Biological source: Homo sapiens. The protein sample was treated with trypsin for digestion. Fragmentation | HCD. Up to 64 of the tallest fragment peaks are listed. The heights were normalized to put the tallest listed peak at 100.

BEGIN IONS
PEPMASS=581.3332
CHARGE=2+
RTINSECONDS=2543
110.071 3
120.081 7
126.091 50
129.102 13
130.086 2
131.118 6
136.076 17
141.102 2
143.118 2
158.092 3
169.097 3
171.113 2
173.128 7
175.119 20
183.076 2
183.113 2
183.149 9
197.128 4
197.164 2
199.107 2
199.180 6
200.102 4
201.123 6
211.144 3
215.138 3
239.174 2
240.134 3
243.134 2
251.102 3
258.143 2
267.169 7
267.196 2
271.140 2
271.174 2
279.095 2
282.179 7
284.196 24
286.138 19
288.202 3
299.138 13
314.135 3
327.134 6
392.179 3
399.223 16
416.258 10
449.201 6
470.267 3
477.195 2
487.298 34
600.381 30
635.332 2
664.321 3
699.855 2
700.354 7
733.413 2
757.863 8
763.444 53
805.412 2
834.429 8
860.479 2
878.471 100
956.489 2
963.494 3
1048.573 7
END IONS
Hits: {"(ac)-LKDYLAQIR": 0.85, "LK(ac)DYLAQIR": 0.15}
Localization is not certain.
Chemical formula: C53H88N14O15
Calculated monoisotopic mass: 1160.6554 Da
Mass error: -3.0 ppm
Bond coverage: 7 of 8
Protein match: Ras association domain-containing protein 8 (RASSF8, Q8NHQ8)
Organism: Homo sapiens
Measured neutral mass: 1160.652 Da
Residues the ladder does not order: L1-K2
Labelled peaks, assuming the first:
175.12	y1 +R
288.20	y2 +I
416.26	y3 +Q
487.30	y4 +A
600.38	y5 +L
763.44	y6 +Y
878.47	y7 +D
284.20	b2 +(ac)-LK
399.22	b3 +D
158.09	y1-NH3
271.17	y2-NH3
470.27	y4-NH3
267.17	b2-NH3
200.10	internal AQ
251.10	internal DY-CO
279.10	internal DY
392.18	internal DYL
136.08	imm(Y)